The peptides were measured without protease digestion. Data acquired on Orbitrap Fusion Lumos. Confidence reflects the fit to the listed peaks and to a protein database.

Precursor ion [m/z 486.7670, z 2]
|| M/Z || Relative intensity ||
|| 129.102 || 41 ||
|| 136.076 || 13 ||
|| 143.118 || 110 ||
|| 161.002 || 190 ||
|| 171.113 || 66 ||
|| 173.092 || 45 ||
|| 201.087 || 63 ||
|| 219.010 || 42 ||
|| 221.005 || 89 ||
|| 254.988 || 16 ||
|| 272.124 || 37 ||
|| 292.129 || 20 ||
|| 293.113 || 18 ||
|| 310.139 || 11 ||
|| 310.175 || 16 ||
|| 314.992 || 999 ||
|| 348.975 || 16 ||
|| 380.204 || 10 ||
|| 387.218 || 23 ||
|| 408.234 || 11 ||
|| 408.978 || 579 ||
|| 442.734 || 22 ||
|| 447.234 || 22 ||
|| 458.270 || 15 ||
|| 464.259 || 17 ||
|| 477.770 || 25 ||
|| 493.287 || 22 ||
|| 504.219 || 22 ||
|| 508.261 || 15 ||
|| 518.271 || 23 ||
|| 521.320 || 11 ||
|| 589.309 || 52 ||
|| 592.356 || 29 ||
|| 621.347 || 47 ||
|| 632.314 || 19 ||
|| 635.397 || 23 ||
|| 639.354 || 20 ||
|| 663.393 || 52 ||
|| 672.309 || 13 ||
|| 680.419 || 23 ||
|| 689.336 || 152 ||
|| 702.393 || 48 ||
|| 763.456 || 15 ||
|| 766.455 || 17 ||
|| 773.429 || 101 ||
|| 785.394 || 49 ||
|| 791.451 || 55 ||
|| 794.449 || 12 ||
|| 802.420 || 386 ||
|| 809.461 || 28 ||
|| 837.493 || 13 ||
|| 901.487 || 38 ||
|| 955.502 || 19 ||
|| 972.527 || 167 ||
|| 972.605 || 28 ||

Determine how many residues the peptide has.
The peptide has 9 residues.

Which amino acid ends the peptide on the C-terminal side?
Tyrosine [Y].

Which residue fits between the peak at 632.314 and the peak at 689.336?
The two peaks differ by 57.022; this matches glycine (G), residue mass 57.021.

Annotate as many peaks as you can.
immonium Y	136.08
a2	143.12
b2	171.11
y2-H2O	292.13
y2-NH3	293.11
y2	310.14
internal GKGH	380.20
y8-NH3²⁺	442.73
y4	504.22
y5	632.31
a7	635.40
b7	663.39
y6-NH3	672.31
y6	689.34
a8	763.46
y7-NH3	785.39
b8	791.45
y7	802.42
y8	901.49
precursor	972.53

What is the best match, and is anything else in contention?
* AVLGKGHQY	almost certain

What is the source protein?
Nuclear pore complex protein Nup160 (NUP160, Q12769), residues 1360 to 1368.

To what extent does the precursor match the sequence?
Using the theoretical m/z of 486.7667, one obtains an error of +0.6 ppm.

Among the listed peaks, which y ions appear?
y2, y4, y5, y6, y7 and y8.

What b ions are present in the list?
b2, b7 and b8.